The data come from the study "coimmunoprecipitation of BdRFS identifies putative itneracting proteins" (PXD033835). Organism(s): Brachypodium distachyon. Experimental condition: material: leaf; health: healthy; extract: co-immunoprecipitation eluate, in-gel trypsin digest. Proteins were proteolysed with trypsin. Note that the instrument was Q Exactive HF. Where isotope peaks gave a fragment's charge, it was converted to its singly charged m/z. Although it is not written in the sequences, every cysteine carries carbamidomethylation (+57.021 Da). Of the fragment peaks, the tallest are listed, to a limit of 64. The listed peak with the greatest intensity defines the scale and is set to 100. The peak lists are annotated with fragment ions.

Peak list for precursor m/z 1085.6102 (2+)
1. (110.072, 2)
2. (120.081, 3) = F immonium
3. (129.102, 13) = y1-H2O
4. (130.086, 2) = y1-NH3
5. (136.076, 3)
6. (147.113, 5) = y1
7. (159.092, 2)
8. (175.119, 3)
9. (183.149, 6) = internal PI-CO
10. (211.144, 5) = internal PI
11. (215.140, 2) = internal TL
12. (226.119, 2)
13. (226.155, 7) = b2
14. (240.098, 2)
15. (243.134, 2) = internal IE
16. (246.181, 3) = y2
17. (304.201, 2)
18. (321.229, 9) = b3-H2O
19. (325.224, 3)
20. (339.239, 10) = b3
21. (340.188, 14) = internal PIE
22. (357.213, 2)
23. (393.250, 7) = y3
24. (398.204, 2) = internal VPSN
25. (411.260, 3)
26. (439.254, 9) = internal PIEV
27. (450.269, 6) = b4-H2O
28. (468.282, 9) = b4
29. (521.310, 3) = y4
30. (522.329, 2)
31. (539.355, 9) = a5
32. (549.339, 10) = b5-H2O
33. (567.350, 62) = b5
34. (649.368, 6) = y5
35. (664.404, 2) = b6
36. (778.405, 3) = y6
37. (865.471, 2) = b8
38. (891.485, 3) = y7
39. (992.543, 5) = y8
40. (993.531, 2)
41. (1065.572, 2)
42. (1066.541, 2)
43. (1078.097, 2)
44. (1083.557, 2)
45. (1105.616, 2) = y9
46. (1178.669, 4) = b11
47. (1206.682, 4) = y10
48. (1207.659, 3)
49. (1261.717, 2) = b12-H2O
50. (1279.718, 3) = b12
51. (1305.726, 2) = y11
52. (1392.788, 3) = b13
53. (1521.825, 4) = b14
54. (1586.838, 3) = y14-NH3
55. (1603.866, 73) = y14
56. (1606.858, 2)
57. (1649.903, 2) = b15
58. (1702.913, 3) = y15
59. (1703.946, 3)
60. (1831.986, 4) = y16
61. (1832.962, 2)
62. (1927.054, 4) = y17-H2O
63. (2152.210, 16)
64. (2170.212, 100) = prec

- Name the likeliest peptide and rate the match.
  * KPIEVPSNVTLTLEQQFVK, 0.99